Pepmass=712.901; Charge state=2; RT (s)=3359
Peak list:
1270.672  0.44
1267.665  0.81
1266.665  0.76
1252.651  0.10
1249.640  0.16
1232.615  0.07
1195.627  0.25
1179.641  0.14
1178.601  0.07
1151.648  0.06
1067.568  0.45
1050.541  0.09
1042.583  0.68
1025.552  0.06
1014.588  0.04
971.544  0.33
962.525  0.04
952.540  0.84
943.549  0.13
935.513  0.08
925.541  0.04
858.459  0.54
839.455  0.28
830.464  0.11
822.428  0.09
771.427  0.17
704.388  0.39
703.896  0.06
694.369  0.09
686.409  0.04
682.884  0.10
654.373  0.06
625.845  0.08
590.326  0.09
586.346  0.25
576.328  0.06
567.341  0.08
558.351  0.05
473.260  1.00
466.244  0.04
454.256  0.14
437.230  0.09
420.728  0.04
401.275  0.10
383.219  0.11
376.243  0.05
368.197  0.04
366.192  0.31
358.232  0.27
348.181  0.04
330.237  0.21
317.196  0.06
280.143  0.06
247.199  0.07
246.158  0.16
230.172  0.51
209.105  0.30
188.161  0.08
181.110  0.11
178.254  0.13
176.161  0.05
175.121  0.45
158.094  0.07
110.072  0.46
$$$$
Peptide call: (+229.16)-QDIQGSIAHAR (confidence 99%)
Mods: a TMT 6/10/11-plex tag on the N-terminus
Molecular formula: C57[13C]4H102N19[15N]O19
Calculated monoisotopic mass: 1423.7735 Da
Backbone bonds with an ion: 9 of 10
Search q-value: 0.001
From protein: Argininosuccinate lyase (argH, B8FWX3)
Location: 32-42
Species: Desulfitobacterium hafniense
Residues whose order the peaks leave open: Q4-G5
Assignments: [(175.121, "y1"), (246.158, "y2"), (383.219, "y3"), (454.256, "y4"), (567.341, "y5"), (654.373, "y6"), (839.455, "y8"), (952.540, "y9"), (1067.568, "y10"), (358.232, "b1"), (473.260, "b2"), (586.346, "b3"), (771.427, "b5"), (858.459, "b6"), (971.544, "b7"), (1042.583, "b8"), (1179.641, "b9"), (590.326, "b9^2+"), (625.845, "b10^2+"), (158.094, "y1-NH3"), (366.192, "y3-NH3"), (437.230, "y4-NH3"), (694.369, "y7-NH3"), (822.428, "y8-NH3"), (935.513, "y9-NH3"), (1050.541, "y10-NH3"), (1025.552, "b8-NH3"), (330.237, "a1"), (558.351, "a3"), (830.464, "a6"), (943.549, "a7"), (1014.588, "a8"), (1151.648, "a9"), (703.896, "precursor-H2O^2+"), (704.388, "precursor-NH3^2+"), (181.110, "int. AH-CO"), (209.105, "int. AH"), (280.143, "int. AHA"), (110.072, "immonium H"), (230.172, "whole tag")]

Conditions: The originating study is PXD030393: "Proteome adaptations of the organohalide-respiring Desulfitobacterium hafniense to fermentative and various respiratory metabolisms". Sample from Desulfitobacterium hafniense DCB-2. Sample conditions: strain: DCB-2; material: cells; extract: OFF-Gel peptide fraction; fraction: 10. Protease: trypsin. Fragmentation: HCD; instrument: Orbitrap Fusion Lumos.